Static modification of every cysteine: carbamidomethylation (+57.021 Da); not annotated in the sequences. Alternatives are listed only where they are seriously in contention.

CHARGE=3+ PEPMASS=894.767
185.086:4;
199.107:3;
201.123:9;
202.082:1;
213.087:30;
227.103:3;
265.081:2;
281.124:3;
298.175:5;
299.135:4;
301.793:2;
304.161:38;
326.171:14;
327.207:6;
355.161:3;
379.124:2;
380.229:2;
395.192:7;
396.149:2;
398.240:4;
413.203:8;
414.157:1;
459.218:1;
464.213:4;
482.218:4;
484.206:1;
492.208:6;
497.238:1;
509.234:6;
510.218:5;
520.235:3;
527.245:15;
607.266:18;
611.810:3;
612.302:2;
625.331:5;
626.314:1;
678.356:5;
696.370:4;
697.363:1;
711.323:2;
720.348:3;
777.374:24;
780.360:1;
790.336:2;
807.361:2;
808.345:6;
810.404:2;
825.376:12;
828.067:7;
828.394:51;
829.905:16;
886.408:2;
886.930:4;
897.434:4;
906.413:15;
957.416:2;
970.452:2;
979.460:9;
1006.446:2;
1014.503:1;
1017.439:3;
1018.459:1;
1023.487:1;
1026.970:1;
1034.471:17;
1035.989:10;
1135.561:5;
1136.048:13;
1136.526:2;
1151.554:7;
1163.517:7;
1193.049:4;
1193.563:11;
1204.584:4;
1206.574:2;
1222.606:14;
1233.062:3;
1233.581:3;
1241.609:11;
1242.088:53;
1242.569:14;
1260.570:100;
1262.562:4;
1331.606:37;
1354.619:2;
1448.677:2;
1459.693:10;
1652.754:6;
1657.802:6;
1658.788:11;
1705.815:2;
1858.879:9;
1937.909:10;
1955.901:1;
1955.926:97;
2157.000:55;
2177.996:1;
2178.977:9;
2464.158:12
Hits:
1) SIPDISNPSNPTKAPEQEGISTDER	0.99
Modified residues: none
Calculated monoisotopic mass: 2681.2780 Da
Explained intensity: 61%
Bonds covered: 18 of 24
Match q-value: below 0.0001
Source protein: Uncharacterized protein (SMACR_06809, A0A8S8ZNV3)
Protein's organism: Sordaria macrospora
Neutral mass: 2681.279 Da
Marked peaks: int(PT) at 199.107, b2 at 201.123, int(SN) at 202.082, int(PD) at 213.087, int(PE) at 227.103, int(SNP-H2O) at 281.124, b3 at 298.175, int(SNP) at 299.135, y2 at 304.161, int(IPD) at 326.171, int(PEQ) at 355.161, b4-H2O at 395.192, int(PTKA) at 398.240, b4 at 413.203, int(PEQE) at 484.206, int(PSNPT) at 497.238, y4 at 520.235, int(PDISN) at 527.245, y5 at 607.266, int(PSNPTK) at 625.331, y6 at 720.348, y7 at 777.374, y8 at 906.413, y9-NH3 at 1017.439, y19-NH3++ at 1026.970, y9 at 1034.471, y10 at 1163.517, y23-NH3++ at 1233.062, y11-H2O at 1242.569, y11 at 1260.570, y12 at 1331.606, y13 at 1459.693, y15 at 1657.802, y17 at 1858.879, y18-H2O at 1937.909, y18 at 1955.926, y20 at 2157.000, y23-H2O at 2464.158

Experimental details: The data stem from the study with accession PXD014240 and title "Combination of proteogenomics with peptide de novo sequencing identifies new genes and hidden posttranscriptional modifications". Taxonomy: Sordaria macrospora. Conditions of this sample: strain: R19027 (wild type); genotype: wild type; genome: PRJNA391581; material: mycelium; time: 7 days; medium: BMM liquid medium; method: trypsin digestion, pH 8. The digesting enzyme was trypsin.